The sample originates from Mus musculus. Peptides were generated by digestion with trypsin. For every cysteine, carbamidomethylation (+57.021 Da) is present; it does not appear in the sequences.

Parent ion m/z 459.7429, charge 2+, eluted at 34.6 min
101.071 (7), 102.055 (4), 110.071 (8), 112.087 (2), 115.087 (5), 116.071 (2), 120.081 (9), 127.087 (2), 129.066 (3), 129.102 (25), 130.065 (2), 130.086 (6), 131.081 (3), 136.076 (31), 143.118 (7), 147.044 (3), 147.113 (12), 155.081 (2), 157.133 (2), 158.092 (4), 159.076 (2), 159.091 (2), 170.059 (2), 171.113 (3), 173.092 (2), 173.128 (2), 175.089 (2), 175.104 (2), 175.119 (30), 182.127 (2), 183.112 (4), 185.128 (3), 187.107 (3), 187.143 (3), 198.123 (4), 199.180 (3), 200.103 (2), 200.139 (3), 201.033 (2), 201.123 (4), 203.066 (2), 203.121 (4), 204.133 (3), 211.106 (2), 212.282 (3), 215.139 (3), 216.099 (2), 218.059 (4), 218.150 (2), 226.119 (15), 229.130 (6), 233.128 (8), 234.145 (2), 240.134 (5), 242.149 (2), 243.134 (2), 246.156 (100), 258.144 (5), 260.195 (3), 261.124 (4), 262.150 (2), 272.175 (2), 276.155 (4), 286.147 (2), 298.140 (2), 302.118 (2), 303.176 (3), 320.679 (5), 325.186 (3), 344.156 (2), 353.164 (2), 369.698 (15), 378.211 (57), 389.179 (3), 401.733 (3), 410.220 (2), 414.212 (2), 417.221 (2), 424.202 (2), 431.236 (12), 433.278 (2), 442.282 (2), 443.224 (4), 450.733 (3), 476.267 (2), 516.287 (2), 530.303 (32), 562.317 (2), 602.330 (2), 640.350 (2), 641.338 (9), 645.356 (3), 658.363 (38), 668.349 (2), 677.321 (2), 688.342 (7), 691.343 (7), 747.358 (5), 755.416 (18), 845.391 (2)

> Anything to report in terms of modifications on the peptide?
The answer is no.

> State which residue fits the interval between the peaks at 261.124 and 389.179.
gap=128.055; residue=glutamine (Q); residue mass=128.059

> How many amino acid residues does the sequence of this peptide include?
Residue count: 7.

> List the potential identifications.
  YPQVQQR (99%)

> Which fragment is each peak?
101.071 = immonium Q; 112.087 = immonium R-NH3; 136.076 = immonium Y; 158.092 = y_1-NH3; 175.119 = y_1; 198.123 = internal-PQ-CO; 226.119 = internal-PQ; 233.128 = a_2; 261.124 = b_2; 303.176 = y_2; 325.186 = internal-PQV; 369.698 = y_6-NH3++; 378.211 = y_6++; 389.179 = b_3; 414.212 = y_3-NH3; 431.236 = y_3; 450.733 = parent-H2O++; 530.303 = y_4; 641.338 = y_5-NH3; 658.363 = y_5; 755.416 = y_6

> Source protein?
Cytochrome P450 2S1 (Cyp2s1, Q9DBX6), residues 322 to 328.

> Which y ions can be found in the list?
y1, y2, y3, y4, y5 and y6.

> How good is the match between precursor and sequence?
By calculation the m/z is 459.7432, which means an error of -0.7 ppm.